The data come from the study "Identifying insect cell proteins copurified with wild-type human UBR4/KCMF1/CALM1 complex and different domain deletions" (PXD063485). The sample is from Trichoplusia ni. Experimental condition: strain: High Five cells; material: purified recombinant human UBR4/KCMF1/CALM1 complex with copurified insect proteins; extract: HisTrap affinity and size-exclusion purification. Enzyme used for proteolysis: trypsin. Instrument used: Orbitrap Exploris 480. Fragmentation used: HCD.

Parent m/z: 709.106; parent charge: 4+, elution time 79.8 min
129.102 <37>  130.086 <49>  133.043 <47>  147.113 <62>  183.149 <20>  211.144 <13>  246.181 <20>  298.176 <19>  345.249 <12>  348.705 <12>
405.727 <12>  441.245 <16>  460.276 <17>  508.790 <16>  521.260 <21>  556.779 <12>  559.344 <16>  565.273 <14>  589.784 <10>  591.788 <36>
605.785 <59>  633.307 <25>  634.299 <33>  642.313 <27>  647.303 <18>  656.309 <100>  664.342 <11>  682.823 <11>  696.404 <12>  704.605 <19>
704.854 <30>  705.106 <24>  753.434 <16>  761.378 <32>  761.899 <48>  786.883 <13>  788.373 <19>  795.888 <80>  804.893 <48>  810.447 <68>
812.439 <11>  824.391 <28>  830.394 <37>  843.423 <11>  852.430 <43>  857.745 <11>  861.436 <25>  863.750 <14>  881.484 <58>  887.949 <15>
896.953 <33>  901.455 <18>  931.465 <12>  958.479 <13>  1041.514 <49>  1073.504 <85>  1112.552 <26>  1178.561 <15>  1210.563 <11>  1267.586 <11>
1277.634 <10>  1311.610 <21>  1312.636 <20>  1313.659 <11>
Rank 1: DVNRMTALGDHTPLSLAC(+57.02)AGGHVDVVK
Conf.: very high
Chemical formula: C119H197N37O39S2
Bond coverage: 18 of 26
Protein match: Ankyrin repeat domain-containing protein 17 isoform X1 (LOC113496677, A0A7E5VUF2)
Precursor neutral mass: 2832.395 Da
Cleavage: one end was not made by the enzyme
Stretches of unproven order: D1-A7, P13-L14
Peak labels: {"b12^2": 656.31, "b10": 1073.50, "b15-18^2": 795.89, "y8": 810.45, "y1": 147.11, "b11^2": 605.79, "y9": 881.48, "y10": 1041.51, "y1-17": 130.09, "y15^2": 761.90, "b15^2": 804.89, "Imm-C(cam)": 133.04, "b16-18^2": 852.43, "b24^3": 830.39, "y1-18": 129.10, "b17^2": 896.95, "b14^2": 761.38, "parent-17^4": 704.85, "y11": 1112.55, "b16^2": 861.44, "parent-17^4 isotope": 705.11, "b12": 1311.61, "y10^2": 521.26, "y2": 246.18, "PL-28 internal": 183.15, "PLS internal": 298.18, "parent-18^4": 704.61, "b7": 788.37, "b8": 901.46, "b12-18^2": 647.30, "y4": 460.28, "y5": 559.34, "y9^2": 441.25, "b17-18^2": 887.95, "b23-18^2": 1178.56, "PL internal": 211.14, "b9": 958.48, "y3": 345.25, "y8^2": 405.73, "y6^2": 348.71, "y6": 696.40, "y11^2": 556.78, "b11": 1210.56}